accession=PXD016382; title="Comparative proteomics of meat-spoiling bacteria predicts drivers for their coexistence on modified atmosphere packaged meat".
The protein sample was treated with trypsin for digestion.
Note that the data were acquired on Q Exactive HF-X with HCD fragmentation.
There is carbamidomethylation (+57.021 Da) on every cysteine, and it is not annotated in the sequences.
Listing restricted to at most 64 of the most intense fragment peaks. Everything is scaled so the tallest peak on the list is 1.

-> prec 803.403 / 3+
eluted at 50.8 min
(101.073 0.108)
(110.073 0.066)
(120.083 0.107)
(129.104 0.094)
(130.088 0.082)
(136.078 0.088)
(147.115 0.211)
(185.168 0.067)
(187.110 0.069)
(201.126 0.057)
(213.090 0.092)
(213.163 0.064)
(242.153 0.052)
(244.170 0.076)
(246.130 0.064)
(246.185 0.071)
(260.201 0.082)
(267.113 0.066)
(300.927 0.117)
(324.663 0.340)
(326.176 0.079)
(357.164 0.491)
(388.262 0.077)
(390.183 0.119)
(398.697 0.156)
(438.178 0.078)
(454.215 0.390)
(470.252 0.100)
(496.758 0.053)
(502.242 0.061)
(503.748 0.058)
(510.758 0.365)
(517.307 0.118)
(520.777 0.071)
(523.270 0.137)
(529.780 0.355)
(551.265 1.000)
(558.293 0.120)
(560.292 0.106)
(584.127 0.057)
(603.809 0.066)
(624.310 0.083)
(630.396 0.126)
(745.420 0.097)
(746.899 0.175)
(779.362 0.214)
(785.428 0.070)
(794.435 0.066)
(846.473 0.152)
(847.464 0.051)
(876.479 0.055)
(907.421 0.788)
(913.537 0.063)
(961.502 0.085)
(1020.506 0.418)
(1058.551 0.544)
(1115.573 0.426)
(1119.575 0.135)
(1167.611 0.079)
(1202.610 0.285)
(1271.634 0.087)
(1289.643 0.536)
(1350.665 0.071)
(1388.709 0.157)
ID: HEGNIPMQIVSSGPDTDLEQIK 0.90
Monoisotopic mass: 2407.1689 Da
Matched intensity: 85%
Bond coverage: 19 of 21
Observed mass: 2407.187 Da
Order not shown by the fragments: H1-E2, G3-N4
Fragment annotation:
(101.073 0.108) (imm. Q)
(110.073 0.066) (imm. H)
(120.083 0.107) (?)
(129.104 0.094) (y1-H2O+)
(130.088 0.082) (y1-NH3+)
(136.078 0.088) (?)
(147.115 0.211) (y1+)
(185.168 0.067) (internal IV-CO)
(187.110 0.069) (internal VS)
(201.126 0.057) (?)
(213.090 0.092) (internal PD)
(213.163 0.064) (internal IV)
(242.153 0.052) (internal QI)
(244.170 0.076) (?)
(246.130 0.064) (?)
(246.185 0.071) (?)
(260.201 0.082) (y2+)
(267.113 0.066) (b2+)
(300.927 0.117) (?)
(324.663 0.340) (b6++)
(326.176 0.079) (?)
(357.164 0.491) (internal PMQ)
(388.262 0.077) (y3+)
(390.183 0.119) (b7++)
(398.697 0.156) (?)
(438.178 0.078) (b4+)
(454.215 0.390) (b8++)
(470.252 0.100) (internal IPMQ)
(496.758 0.053) (?)
(502.242 0.061) (b9-NH3++)
(503.748 0.058) (?)
(510.758 0.365) (b9++)
(517.307 0.118) (y4+)
(520.777 0.071) (y9-H2O++)
(523.270 0.137) (a5+)
(529.780 0.355) (y9++)
(551.265 1.000) (b5+)
(558.293 0.120) (y10++)
(560.292 0.106) (b10++)
(584.127 0.057) (?)
(603.809 0.066) (b11++)
(624.310 0.083) (?)
(630.396 0.126) (y5+)
(745.420 0.097) (y6+)
(746.899 0.175) (?)
(779.362 0.214) (b7+)
(785.428 0.070) (?)
(794.435 0.066) (?)
(846.473 0.152) (y7+)
(847.464 0.051) (?)
(876.479 0.055) (?)
(907.421 0.788) (b8+)
(913.537 0.063) (?)
(961.502 0.085) (y8+)
(1020.506 0.418) (b9+)
(1058.551 0.544) (y9+)
(1115.573 0.426) (y10+)
(1119.575 0.135) (b10+)
(1167.611 0.079) (?)
(1202.610 0.285) (y11+)
(1271.634 0.087) (y12-H2O+)
(1289.643 0.536) (y12+)
(1350.665 0.071) (b13+)
(1388.709 0.157) (y13+)